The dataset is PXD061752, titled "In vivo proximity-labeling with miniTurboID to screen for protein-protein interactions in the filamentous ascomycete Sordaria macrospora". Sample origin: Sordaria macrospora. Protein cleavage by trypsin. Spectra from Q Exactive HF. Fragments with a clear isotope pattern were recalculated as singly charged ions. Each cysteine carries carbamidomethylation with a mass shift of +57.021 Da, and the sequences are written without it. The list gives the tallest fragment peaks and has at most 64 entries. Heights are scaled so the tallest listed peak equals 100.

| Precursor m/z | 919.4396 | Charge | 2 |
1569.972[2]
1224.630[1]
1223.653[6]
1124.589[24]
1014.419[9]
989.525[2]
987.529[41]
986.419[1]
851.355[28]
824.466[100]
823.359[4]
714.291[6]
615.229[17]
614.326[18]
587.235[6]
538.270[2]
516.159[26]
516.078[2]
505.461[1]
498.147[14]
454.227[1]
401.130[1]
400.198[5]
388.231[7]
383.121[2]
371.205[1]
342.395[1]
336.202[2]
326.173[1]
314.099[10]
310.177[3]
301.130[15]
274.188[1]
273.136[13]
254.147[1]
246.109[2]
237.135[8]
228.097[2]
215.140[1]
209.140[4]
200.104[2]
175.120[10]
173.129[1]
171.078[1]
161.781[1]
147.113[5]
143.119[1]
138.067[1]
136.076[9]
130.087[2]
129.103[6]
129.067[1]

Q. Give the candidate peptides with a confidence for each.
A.
  (-17.03)-QSDSDVVHYPLPENVR [firm, 99%]

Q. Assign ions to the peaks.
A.
* 136.076 = Y immonium
* 171.078 = a2+
* 175.120 = y1+
* 209.140 = int(VH-CO)
* 237.135 = int(VH)
* 273.136 = int(HY-CO)
* 274.188 = y2+
* 301.130 = int(HY)
* 314.099 = b3+
* 336.202 = int(VVH)
* 371.205 = y3-NH3+
* 383.121 = b4-H2O+
* 388.231 = y3+
* 400.198 = int(VHY)
* 401.130 = b4+
* 498.147 = b5-H2O+
* 516.159 = b5+
* 587.235 = a6+
* 614.326 = y5+
* 615.229 = b6+
* 714.291 = b7+
* 823.359 = a8+
* 824.466 = y7+
* 851.355 = b8+
* 986.419 = a9+
* 987.529 = y8+
* 1014.419 = b9+
* 1124.589 = y9+
* 1223.653 = y10+